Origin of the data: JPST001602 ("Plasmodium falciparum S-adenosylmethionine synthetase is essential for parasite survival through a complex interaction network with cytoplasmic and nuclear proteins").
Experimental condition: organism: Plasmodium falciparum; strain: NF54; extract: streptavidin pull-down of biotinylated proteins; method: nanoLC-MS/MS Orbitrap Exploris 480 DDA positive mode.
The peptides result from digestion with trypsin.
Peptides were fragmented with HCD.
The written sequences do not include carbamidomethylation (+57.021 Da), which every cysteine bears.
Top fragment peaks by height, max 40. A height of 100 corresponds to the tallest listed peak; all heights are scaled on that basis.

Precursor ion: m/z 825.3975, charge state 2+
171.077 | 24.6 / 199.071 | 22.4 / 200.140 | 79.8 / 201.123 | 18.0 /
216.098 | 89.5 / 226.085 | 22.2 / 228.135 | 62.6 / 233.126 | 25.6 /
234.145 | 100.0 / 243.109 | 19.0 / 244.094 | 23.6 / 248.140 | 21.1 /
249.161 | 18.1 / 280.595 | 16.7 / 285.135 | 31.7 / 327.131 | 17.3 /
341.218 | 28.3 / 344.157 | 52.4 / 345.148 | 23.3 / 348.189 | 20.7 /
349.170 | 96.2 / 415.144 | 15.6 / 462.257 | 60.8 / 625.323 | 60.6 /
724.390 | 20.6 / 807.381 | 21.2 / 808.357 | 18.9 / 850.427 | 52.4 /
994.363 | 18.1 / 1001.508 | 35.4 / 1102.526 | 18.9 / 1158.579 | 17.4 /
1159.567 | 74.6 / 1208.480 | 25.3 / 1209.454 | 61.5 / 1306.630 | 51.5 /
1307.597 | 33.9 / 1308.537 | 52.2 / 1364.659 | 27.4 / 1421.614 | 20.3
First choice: TNQFGTNYVYLN[+0.9840]SK
How sure: 0.98
Elemental formula: C74H108N18O25
Calculated mass: 1648.7733 Da
Mass error: +4.3 ppm
Matched intensity: 47%
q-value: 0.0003
Measured neutral mass: 1648.780 Da
Order not shown by the fragments: T1-N2, G5-T6, N7-Y8, S13-K14
Labelled peaks:
b2-NH3	199.071
b2	216.098
y2	234.145
int NQ	243.109
b3-NH3	327.131
b3	344.157
y3	349.170
y4	462.257
y5	625.323
y6	724.390
y8	1001.508
y10	1159.567
y11	1306.630